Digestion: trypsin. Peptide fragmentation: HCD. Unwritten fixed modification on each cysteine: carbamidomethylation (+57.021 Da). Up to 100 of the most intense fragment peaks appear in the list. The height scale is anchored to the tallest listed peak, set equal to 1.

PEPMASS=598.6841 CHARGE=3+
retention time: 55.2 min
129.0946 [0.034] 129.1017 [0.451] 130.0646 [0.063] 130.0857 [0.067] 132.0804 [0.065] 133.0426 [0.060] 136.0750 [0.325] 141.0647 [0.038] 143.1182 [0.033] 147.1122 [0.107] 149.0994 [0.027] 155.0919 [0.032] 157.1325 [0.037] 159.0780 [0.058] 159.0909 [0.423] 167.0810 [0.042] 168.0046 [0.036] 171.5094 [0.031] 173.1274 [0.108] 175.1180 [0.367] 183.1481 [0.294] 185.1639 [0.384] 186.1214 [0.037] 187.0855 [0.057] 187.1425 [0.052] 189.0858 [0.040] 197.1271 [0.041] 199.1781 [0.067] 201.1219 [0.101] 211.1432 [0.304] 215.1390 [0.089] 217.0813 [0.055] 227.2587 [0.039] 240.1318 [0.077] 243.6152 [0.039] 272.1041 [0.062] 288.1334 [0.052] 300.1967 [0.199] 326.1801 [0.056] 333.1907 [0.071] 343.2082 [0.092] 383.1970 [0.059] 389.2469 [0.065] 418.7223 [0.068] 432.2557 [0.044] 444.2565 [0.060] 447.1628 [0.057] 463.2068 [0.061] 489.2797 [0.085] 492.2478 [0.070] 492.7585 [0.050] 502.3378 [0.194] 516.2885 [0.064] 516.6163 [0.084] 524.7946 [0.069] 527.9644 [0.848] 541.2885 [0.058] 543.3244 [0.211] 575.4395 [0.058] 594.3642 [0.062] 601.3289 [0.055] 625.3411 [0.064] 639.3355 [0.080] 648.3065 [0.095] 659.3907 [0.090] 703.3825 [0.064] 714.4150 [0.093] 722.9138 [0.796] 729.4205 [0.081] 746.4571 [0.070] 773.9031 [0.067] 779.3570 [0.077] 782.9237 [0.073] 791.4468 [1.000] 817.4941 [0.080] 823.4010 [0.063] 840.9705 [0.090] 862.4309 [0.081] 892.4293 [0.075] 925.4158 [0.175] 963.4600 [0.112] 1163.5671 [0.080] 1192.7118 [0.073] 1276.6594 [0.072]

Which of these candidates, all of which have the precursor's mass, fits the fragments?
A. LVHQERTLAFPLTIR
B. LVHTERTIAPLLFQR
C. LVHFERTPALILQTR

LVHQERTLAFPLTIR, labeled A.

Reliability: 0.99
Marked peaks: 175.1180 = y1+; 185.1639 = a2+; 186.1214 = y3-H2O++; 300.1967 = y5++; 389.2469 = y3+; 489.2797 = b8++; 502.3378 = y4+; 516.2885 = b9-NH3++; 524.7946 = b9++; 527.9644 = y13+++; 594.3642 = y10++; 714.4150 = y12-NH3++; 722.9138 = y12++; 729.4205 = y6-NH3+; 746.4571 = y6+; 782.9237 = y13-NH3++; 791.4468 = y13++; 817.4941 = y7+; 840.9705 = y14++